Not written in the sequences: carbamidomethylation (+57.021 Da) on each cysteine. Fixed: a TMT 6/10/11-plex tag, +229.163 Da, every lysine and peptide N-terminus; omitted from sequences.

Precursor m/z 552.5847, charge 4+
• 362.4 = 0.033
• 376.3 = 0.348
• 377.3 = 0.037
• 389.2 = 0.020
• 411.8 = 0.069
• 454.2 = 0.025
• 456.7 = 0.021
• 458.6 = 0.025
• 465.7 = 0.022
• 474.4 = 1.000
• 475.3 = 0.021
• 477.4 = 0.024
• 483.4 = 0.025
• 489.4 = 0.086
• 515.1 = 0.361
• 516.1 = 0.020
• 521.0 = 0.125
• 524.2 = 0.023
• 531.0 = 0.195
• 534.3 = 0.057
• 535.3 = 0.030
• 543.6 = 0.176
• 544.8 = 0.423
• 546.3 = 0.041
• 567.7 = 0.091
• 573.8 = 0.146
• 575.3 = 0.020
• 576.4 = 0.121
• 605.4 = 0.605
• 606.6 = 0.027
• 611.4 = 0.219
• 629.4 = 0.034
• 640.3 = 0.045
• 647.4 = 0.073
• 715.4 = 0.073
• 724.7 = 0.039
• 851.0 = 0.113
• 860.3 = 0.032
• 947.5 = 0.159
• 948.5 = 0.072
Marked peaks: 376.3 y(1), 489.4 y(2), 576.4 y(3), 647.4 y(4), 411.8 b(5)^2, 724.7 b(12)^2, 629.4 y(4)-H2O, 851.0 b(15)-H2O^2, 377.3 y(1)+i
Interpretation: NHEIVPGSLIASIASLK
Estimated confidence: high, 99%
Competing matches: none close
Modified residues: only the fixed ones; Elemental formula: C94[13C]8H173N23[15N]2O28; Monoisotopic mass: 2206.3091 Da; Precursor mass error: +0.3 ppm; Bonds covered: 6 of 16; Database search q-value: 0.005; Species: Homo sapiens; Measured neutral mass: 2206.310 Da; Residues whose order the peaks leave open: N1-V5, P6-S12

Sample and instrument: The biological material was derived from Homo sapiens. enzyme=trypsin. Mass spectrometer Orbitrap Fusion Lumos, fragmentation CID. Fragment masses are of low resolution, good to about 0.5 m/z.